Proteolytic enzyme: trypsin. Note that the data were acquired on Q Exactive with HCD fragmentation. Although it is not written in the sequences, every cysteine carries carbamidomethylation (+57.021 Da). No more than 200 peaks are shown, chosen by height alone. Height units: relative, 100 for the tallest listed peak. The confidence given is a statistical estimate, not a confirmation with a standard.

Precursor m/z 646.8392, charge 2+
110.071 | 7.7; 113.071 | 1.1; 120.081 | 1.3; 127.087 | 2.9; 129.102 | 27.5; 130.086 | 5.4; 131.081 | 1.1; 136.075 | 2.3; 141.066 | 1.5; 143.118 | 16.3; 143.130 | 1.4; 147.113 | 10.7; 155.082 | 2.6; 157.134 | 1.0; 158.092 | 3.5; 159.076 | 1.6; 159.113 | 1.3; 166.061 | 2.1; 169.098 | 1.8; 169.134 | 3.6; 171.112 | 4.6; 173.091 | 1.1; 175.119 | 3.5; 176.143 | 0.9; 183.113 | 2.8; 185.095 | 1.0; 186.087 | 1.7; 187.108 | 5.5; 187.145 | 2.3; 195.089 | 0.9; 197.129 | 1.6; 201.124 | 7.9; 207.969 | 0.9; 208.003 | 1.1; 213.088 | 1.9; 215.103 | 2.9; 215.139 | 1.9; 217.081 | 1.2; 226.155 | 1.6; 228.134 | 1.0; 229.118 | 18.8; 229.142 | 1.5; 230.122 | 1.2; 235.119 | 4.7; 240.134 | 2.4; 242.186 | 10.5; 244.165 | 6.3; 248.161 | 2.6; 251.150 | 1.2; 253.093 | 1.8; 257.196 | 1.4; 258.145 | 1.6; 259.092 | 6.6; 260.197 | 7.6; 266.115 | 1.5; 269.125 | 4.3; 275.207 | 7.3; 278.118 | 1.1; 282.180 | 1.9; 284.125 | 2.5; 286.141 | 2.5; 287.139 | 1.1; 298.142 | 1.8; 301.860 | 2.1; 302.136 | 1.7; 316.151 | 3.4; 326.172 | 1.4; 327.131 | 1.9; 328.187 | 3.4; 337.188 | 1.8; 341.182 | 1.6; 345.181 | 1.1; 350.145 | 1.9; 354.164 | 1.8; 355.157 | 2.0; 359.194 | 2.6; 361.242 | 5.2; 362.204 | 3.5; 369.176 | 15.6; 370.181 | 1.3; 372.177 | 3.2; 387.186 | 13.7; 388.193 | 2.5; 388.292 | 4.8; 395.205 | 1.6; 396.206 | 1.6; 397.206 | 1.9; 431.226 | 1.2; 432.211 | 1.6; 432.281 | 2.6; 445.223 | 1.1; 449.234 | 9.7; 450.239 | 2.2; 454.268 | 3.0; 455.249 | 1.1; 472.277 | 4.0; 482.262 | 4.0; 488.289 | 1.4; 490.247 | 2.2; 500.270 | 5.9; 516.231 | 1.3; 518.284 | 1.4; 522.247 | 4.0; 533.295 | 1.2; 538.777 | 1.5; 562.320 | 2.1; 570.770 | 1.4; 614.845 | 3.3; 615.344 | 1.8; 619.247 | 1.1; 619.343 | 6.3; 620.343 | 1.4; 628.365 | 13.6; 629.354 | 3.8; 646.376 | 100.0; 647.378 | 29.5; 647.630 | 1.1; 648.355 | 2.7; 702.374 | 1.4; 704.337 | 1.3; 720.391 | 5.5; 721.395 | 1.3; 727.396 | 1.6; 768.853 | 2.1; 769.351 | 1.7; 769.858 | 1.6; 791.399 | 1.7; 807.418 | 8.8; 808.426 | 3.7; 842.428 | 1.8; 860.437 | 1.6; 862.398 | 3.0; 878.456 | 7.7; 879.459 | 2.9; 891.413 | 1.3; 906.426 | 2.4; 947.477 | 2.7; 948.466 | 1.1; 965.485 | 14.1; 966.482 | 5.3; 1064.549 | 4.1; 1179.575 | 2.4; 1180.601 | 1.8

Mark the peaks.
129.102 -> y1-18, 130.086 -> y1-17, 147.113 -> y1, 201.124 -> a2, 229.118 -> b2, 230.122 -> b2 iso1, 240.134 -> int(VSA-18), 248.161 -> y2, 258.145 -> int(VSA), 284.125 -> int(DVS-18), 302.136 -> int(DVS), 328.187 -> b3, 345.181 -> y3-17, 359.194 -> int(STGI), 362.204 -> y3, 395.205 -> y8-18^2, 397.206 -> b4-18, 431.226 -> y4-18, 432.211 -> y4-17, 449.234 -> y4, 450.239 -> y4 iso1, 562.320 -> y5, 619.343 -> y6, 620.343 -> y6 iso1, 702.374 -> y7-18, 720.391 -> y7, 721.395 -> y7 iso1, 807.418 -> y8, 808.426 -> y8 iso1, 860.437 -> y9-18, 878.456 -> y9, 879.459 -> y9 iso1, 947.477 -> y10-18, 948.466 -> y10-17, 965.485 -> y10, 966.482 -> y10 iso1, 1064.549 -> y11, 1179.575 -> y12

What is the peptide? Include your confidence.
IDVSASTGISNTK (0.99)

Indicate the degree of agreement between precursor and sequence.
theoretical_mz=646.8383; error=+1.5 ppm.